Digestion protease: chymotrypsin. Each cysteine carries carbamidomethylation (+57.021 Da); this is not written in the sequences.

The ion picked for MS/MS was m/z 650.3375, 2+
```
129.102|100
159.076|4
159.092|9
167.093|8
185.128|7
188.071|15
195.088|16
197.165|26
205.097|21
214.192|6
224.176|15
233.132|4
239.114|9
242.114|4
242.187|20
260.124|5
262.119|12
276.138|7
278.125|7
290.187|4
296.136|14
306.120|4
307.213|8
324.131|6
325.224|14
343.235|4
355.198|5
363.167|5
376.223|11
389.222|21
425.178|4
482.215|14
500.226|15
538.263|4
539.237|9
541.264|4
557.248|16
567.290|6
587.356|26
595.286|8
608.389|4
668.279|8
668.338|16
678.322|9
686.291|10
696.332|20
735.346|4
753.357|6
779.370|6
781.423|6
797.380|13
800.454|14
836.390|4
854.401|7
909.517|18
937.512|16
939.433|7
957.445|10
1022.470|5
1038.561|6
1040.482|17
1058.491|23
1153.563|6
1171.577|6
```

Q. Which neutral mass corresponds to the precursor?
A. Mass (neutral) 1298.660 Da, computed as (m/z − 1.00728) × 2.

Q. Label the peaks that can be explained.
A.
y1 205.10
y2 262.12
y3 363.17
y4 500.23
y5 557.25
y6 686.29
y9 957.45
y10 1058.49
y11 1171.58
b2 242.19
b3 343.24
b8 800.45
b9 937.51
b10 1038.56
y4-H2O 482.22
y5-H2O 539.24
y6-H2O 668.28
y9-H2O 939.43
y10-H2O 1040.48
y11-H2O 1153.56
b2-H2O 224.18
b3-H2O 325.22
a2 214.19
a9 909.52
internal TGT-H2O 242.11
internal TGT 260.12
internal GHT-H2O 278.13
internal GHT 296.14
internal EGH-H2O 306.12
internal EGH 324.13
internal EGHT 425.18
immonium W 159.09

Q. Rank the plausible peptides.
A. KLTGTLEGHTGW (confidence 99%)

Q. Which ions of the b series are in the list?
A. b2, b3, b8, b9 and b10.

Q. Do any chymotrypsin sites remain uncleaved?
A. 2 missed: after L2 and L6.

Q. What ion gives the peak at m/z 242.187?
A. The ion observed at m/z 242.187 is b2. It represents the first 2 residues (KL), charge 1+.

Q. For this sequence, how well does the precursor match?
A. From the calculated m/z, 650.3382, an error of -1.1 ppm follows.